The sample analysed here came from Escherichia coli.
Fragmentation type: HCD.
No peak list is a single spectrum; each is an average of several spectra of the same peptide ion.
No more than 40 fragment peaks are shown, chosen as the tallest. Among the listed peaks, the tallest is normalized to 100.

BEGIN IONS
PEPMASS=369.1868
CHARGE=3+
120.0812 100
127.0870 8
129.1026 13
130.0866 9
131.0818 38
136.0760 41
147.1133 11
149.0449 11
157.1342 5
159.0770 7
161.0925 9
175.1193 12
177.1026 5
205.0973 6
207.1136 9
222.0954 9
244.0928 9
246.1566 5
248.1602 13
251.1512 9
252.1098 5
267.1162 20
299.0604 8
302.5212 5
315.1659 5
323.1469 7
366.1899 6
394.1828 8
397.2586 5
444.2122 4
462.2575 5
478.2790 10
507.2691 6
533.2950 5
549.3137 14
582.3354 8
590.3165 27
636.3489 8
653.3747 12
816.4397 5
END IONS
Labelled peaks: y(1) 147.1133 | y(3) 397.2586 | y(5) 582.3354 | y(6) 653.3747 | y(7) 816.4397 | b(2) 159.0770 | y(1)-H2O 129.1026 | y(1)-NH3 130.0866 | y(6)-NH3 636.3489 | a(2) 131.0818 | int ANH 323.1469 | int AANH 394.1828 | imm(Y) 136.0760
Proposed sequence: SAMYAANHLK (99%)
Molecular formula: C48H76N14O14S | Share of listed intensity explained: 34% | Cleavages seen: 6 of 9 | Protein: Pyruvate kinase II (pykA, P21599) | Protein's organism: Escherichia coli | Order not shown by the fragments: S1-A2, A6-N7, H8-L9